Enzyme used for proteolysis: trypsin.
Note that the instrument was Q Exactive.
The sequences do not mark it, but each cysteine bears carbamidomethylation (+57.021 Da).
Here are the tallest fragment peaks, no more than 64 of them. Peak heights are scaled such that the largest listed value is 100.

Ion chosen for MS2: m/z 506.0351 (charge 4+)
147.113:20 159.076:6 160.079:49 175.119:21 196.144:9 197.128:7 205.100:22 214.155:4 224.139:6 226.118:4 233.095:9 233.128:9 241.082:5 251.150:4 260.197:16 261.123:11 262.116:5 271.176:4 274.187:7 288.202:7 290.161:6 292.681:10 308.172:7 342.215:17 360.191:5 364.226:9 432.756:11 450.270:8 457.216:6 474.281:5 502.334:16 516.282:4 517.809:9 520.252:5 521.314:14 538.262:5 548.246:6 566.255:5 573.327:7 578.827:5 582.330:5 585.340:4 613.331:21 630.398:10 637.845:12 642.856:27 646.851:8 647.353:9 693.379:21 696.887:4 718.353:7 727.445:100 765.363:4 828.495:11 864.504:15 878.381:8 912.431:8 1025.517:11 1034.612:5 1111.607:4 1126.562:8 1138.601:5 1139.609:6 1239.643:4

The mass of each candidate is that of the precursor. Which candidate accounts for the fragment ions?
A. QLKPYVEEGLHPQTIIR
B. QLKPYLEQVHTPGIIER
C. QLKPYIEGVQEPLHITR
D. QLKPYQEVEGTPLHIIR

(A)
For the b and y ions, the match counts are 12 for A, 3 for B, 2 for C and 2 for D.

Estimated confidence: near certain, 99%
Fragment annotation: 175.12: y1; 214.16: a2; 224.14: b2-H2O; 226.12: int(PQ); 233.13: int(PY-CO); 251.15: int(LH); 261.12: int(PY); 271.18: y2-NH3; 288.20: y2; 308.17: int(GLH); 360.19: int(PYV); 364.23: y6(2+); 432.76: y7(2+); 450.27: b4-NH3; 502.33: y4; 517.81: y9(2+); 573.33: y10-H2O(2+); 582.33: y10(2+); 613.33: b5-NH3; 630.40: y5; 637.85: y11-H2O(2+); 646.85: y11(2+); 647.35: y11(2+)+i; 727.45: y6; 864.50: y7; 1034.61: y9; 1139.61: b10-H2O